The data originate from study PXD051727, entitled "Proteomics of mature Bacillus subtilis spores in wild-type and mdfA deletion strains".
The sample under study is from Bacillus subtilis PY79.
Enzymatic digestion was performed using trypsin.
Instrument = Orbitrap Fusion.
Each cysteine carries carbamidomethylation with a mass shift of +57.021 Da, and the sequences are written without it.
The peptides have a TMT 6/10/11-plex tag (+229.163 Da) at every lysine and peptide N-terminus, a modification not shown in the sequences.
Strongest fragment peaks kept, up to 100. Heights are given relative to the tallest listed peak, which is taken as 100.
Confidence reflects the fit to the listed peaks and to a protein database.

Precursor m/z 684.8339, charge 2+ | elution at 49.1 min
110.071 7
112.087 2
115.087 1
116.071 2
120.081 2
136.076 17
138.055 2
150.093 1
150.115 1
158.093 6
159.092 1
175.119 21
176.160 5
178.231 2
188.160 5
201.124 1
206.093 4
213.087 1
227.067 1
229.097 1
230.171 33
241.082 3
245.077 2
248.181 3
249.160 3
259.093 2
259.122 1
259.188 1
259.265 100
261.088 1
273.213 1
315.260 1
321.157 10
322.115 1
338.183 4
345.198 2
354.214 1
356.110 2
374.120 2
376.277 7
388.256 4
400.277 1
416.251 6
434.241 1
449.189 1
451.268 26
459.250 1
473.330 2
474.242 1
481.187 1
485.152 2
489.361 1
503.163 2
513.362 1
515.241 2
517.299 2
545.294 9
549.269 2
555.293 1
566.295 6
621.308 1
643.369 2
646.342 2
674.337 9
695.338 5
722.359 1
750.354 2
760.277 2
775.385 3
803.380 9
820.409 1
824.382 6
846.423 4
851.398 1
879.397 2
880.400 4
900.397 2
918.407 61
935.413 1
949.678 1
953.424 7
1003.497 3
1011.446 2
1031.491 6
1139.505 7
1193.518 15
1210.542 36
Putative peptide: WEEEDIYR
Est. probability: 99%
Calculated monoisotopic mass: 1367.6560 Da
Explained intensity: 52%
Protein match: Isoleucine--tRNA ligase (ileS, Q45477)
Observed mass: 1367.653 Da
Peak labels: 918.407: b5 | 230.171: intact tag | 451.268: y3 | 175.119: y1 | 136.076: imm(Y) | 321.157: y2-NH3 | 674.337: b3 | 803.380: b4 | 545.294: b2 | 953.424: y7 | 416.251: b1 | 824.382: y6 | 1031.491: b6 | 566.295: y4 | 158.093: y1-NH3 | 695.338: y5 | 338.183: y2 | 388.256: a1 | 775.385: a4 | 241.082: EE-H2O internal | 1003.497: a6 | 517.299: a2 | 503.163: EEED internal | 646.342: a3 | 245.077: ED internal | 259.093: EE internal | 356.110: EED-H2O internal | 374.120: EED internal | 549.269: y4-NH3 | 900.397: b5-H2O | 112.087: imm(R-NH3) | 935.413: y7-H2O | 434.241: y3-NH3 | 227.067: ED-H2O internal | 159.092: imm(W)